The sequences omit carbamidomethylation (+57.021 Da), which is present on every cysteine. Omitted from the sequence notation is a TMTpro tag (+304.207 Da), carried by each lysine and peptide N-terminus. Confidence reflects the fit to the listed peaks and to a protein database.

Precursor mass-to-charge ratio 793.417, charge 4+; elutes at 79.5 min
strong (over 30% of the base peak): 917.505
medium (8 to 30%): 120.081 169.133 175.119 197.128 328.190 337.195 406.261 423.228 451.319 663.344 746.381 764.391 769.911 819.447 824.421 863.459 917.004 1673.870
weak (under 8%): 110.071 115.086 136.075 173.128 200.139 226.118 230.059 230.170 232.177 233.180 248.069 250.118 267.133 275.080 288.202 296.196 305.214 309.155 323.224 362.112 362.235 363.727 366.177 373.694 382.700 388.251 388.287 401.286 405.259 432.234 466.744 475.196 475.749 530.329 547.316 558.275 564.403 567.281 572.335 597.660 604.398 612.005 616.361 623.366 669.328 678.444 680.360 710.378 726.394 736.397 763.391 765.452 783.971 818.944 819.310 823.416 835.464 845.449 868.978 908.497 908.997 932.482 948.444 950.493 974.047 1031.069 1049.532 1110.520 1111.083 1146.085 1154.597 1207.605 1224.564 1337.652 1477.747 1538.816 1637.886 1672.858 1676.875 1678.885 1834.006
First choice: TPCTVSCNIPVVSGKECE(me)EIIR - 40% / TPCTVSCNIPVVSGKE(me)CEEIIR - 35%
These differ only in where the modification sits.
Measured neutral mass: 3169.639 Da
Peak identities, assuming the first:
  169.13 int(PV-CO)
  175.12 y1+
  197.13 int(PV)
  230.06 int(SC-H2O)
  248.07 int(SC)
  275.08 int(CN)
  288.20 y2+
  296.20 int(PVV)
  305.21 cleaved tag
  328.19 y5-H2O++
  337.20 y5++
  362.11 int(SCN)
  401.29 y3+
  406.26 b1+
  475.20 int(SCNI)
  530.33 y4+
  612.01 y13+++
  663.34 b3+
  726.39 y9++
  736.40 a4+
  746.38 b4-H2O+
  764.39 b4+
  769.91 y10++
  819.45 y11++
  835.46 a5+
  845.45 b5-H2O+
  863.46 b5+
  868.98 y12++
  908.50 y13-H2O++
  909.00 y13-NH3++
  917.51 y13++
  932.48 b6-H2O+
  950.49 b6+
  974.05 y14++
  1031.07 y15++
  1110.52 b7+
  1111.08 y16++
  1146.09 y17-NH3++
  1154.60 y17++
  1224.56 b8+
  1337.65 b9+
  1538.82 y10+
  1637.89 y11+
  1834.01 y13+

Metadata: Organism of origin: Homo sapiens. Digested with trypsin. For these measurements the instrument was Orbitrap Exploris 480 and fragmentation was done by HCD.